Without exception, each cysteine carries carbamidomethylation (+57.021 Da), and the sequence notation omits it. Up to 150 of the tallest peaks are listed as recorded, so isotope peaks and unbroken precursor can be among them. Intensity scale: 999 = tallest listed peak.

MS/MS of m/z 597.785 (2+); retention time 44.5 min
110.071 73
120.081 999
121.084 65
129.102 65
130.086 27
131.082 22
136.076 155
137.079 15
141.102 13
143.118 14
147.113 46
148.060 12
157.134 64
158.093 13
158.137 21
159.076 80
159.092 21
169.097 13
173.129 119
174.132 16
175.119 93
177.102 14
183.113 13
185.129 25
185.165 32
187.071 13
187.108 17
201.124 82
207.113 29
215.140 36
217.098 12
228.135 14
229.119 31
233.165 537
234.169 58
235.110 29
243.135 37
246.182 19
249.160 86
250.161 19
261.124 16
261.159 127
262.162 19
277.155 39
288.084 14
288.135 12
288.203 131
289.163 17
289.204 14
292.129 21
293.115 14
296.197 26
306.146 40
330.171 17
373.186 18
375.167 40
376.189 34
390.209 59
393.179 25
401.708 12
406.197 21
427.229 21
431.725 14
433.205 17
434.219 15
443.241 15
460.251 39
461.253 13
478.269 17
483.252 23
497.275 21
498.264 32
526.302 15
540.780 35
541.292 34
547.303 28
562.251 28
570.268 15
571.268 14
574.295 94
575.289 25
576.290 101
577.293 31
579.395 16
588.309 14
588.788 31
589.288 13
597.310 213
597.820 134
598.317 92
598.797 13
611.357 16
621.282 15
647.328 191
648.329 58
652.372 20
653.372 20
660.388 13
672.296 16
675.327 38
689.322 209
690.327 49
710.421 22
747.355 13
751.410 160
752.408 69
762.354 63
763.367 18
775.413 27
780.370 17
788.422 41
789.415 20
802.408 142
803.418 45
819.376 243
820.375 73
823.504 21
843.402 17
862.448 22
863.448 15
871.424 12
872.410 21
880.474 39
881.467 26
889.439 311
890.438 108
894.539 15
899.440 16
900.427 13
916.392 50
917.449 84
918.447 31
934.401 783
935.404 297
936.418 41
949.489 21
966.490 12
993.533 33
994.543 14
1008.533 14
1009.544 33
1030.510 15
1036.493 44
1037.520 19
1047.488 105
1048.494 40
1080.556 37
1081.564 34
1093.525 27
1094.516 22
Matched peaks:
y1 +R 175.12
y2 +N 289.16
y3 +T 390.21
y4 +W 576.29
y5 +A 647.33
y6 +D 762.35
y7 +G 819.38
y8 +D 934.40
y9 +L 1047.49
b2 +FL 261.16
b3 +D 376.19
b4 +G 433.21
y1-NH3 158.09
y3-NH3 373.19
y8-H2O 916.39
a2 233.17
internal DA-CO 159.08
internal DA 187.07
internal LD-CO 201.12
internal LD 229.12
internal DGD 288.08
internal WT 288.14
Imm-F 120.08
Imm-W 159.09
Imm-F iso1 121.08
a2 iso1 234.17
b2 iso1 262.16
y4 iso1 577.29
y5 iso1 648.33
y7 iso1 820.38
y8 iso1 935.40
y9 iso1 1048.49
Suggested sequence: FLDGDAWTNR
Probability correct: 0.99
Close rivals: nothing close
Modified residues: none; Theoretical neutral mass: 1193.5465 Da; From protein: Calreticulin (Calr, P14211); Residues: 27-36; Taxon: Mus musculus; Order taken from the database: none

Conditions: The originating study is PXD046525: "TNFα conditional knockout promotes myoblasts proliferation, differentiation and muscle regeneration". The sample derives from Mus musculus. Experimental condition: material: primary myoblasts; genotype: floxed control (Tnf flox); time: 2 days differentiation; extract: cytoplasmic protein fraction. Enzyme: trypsin. How were the spectra acquired? On Orbitrap Exploris 480, using HCD.